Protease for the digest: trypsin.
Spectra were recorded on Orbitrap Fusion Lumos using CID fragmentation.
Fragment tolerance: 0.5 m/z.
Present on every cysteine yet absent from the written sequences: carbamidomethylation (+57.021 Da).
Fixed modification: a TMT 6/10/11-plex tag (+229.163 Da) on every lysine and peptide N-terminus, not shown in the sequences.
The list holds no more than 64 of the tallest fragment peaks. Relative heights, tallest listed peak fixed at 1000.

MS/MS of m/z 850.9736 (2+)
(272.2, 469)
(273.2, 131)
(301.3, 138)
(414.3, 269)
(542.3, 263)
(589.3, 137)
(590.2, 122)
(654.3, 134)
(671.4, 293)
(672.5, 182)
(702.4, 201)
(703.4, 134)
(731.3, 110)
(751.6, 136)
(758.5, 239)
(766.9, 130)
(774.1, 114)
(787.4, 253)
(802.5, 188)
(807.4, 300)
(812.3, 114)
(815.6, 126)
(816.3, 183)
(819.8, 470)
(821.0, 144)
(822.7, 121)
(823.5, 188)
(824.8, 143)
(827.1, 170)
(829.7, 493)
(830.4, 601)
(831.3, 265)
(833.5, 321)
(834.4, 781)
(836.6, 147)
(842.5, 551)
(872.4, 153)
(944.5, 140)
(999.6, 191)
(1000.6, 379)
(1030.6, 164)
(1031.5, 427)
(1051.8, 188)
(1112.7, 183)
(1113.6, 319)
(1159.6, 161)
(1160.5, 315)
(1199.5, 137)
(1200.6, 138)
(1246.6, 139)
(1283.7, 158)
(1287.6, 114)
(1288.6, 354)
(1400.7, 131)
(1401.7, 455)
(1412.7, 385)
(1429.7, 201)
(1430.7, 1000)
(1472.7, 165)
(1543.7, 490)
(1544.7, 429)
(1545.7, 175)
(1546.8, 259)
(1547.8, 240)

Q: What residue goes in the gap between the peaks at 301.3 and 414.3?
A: The spacing of 113.0 matches leucine or isoleucine (L/I), whose residue mass is 113.1.

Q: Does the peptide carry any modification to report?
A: Negative.

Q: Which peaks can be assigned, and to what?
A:
272.2: y2
301.3: b1
414.3: b2
542.3: b3
589.3: y5
654.3: b4-NH3
671.4: b4
702.4: y6
758.5: b5
830.4: y7
831.3: y7 13C
999.6: b7
1030.6: y9
1112.7: b8
1159.6: y10
1199.5: b9
1283.7: b10-NH3
1287.6: y11
1400.7: y12
1412.7: b11-NH3
1429.7: b11

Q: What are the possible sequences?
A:
1. ALQESLQLSTEPR [0.99]

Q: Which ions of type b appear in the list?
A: b1, b2, b3, b4, b5, b7, b8, b9 and b11.